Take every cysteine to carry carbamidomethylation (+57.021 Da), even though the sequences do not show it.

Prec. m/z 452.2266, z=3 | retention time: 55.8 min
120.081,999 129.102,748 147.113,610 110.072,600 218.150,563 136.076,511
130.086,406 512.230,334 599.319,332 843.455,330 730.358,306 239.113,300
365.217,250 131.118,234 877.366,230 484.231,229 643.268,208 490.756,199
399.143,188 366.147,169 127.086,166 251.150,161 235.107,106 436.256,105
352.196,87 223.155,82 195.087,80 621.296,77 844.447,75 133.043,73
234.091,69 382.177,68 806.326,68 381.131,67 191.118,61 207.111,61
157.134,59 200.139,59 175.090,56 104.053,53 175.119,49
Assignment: LCTHLMYAFAK, 0.99
Formula: C62H95N15O15S2
Mass error: +0.5 ppm
Intensity explained: 81%
Cleavages seen: 9 of 10
From protein: Chitinase (DPMN_170692, A0A9D4DZV5)
Location: 60-70
Organism: Dreissena polymorpha
Stretches of unproven order: C2-T3
Ion assignments: 147.113 y(1) +K, 218.150 y(2) +A, 365.217 y(3) +F, 436.256 y(4) +A, 599.319 y(5) +Y, 730.358 y(6) +M, 490.756 y(8) 2+ +HL, 621.296 y(10) 2+ +CT, 512.230 b(4), 129.102 y(1)-H2O, 130.086 y(1)-NH3, 200.139 y(2)-H2O, 484.231 a(4), 223.155 int. HL-CO, 235.107 int. YA, 239.113 int. TH, 251.150 int. HL, 352.196 int. THL, 366.147 int. MYA, 382.177 int. YAF, 399.143 int. CTH, 104.053 Imm-M, 110.072 Imm-H, 120.081 Imm-F, 133.043 Imm-C(cam), 136.076 Imm-Y

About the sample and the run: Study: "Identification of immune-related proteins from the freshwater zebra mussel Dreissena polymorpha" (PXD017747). Taxonomy: Dreissena polymorpha. The sample was digested using trypsin. The instrument in this experiment was Q Exactive HF.